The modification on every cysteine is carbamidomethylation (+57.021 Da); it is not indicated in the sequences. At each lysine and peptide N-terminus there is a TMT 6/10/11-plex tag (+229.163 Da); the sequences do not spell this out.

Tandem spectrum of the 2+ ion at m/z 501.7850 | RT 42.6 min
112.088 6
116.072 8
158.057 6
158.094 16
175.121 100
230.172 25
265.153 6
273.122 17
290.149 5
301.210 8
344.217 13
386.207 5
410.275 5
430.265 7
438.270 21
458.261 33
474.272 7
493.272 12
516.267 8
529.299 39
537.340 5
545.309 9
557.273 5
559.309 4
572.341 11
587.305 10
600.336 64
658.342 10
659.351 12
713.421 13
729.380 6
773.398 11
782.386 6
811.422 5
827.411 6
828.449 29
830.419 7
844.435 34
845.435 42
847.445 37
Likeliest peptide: NNAAIDR
Chance of being right: 0.99
PTMs: only the fixed ones | Elemental formula: C38[13C]4H72N13[15N]O14 | Precursor error: +9.7 ppm | Explained intensity: 64% | Bonds covered: 6 of 6 | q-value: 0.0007 | Protein's organism: Desulfitobacterium hafniense
Annotated peaks:
112.088 6 imm R-17
116.072 8 none
158.057 6 none
158.094 16 y1-17
175.121 100 y1
230.172 25 tag ion
265.153 6 none
273.122 17 y2-17
290.149 5 y2
301.210 8 none
344.217 13 b1
386.207 5 y3-17
410.275 5 none
430.265 7 a2
438.270 21 none
458.261 33 b2
474.272 7 y4
493.272 12 parent-17(2+)
516.267 8 none
529.299 39 b3
537.340 5 none
545.309 9 y5
557.273 5 none
559.309 4 none
572.341 11 a4
587.305 10 none
600.336 64 b4
658.342 10 none
659.351 12 y6
713.421 13 b5
729.380 6 none
773.398 11 none
782.386 6 none
811.422 5 b6-17
827.411 6 none
828.449 29 b6
830.419 7 none
844.435 34 none
845.435 42 none
847.445 37 none

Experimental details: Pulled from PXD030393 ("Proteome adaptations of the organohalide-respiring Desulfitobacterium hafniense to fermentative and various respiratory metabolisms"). The sample is from Desulfitobacterium hafniense DCB-2. Experimental condition: strain: DCB-2; material: cells; extract: OFF-Gel peptide fraction; fraction: 07. The sample was digested using trypsin. The instrument was Orbitrap Fusion Lumos, and the fragmentation method was HCD.